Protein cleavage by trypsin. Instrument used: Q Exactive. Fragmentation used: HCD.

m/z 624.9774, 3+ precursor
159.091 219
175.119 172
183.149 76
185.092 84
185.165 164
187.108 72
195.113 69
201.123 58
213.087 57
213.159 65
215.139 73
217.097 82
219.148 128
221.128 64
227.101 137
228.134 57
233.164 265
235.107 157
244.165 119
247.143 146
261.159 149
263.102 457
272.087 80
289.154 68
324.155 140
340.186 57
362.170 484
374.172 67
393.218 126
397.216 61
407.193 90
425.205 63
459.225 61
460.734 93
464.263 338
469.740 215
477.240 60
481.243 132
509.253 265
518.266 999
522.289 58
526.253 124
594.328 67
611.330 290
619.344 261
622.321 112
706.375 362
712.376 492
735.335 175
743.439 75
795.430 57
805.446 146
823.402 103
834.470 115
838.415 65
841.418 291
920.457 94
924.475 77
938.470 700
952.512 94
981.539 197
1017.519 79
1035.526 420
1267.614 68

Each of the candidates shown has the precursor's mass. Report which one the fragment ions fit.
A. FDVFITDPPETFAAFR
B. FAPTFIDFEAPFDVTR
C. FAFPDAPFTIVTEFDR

Best fit: A
Matched b and y ion counts: 12 for A, 1 for B and 1 for C.

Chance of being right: 99%
Fragment assignments: y1 (175.119); int. DP-CO (185.092); int. PP (195.113); int. DP (213.087); int. IT (215.139); int. VF-CO (219.148); int. PE (227.101); int. FI-CO (233.164); a2 (235.107); int. VF (247.143); int. FI (261.159); b2 (263.102); int. PPE (324.155); b3 (362.170); int. PPET (425.205); y8-H2O(2+) (460.734); y4 (464.263); y8(2+) (469.740); y9(2+) (518.266); a5 (594.328); y5 (611.330); b5 (622.321); y6 (712.376); y7-H2O (823.402); y7 (841.418); y8-H2O (920.457); y8 (938.470); y9-H2O (1017.519); y9 (1035.526)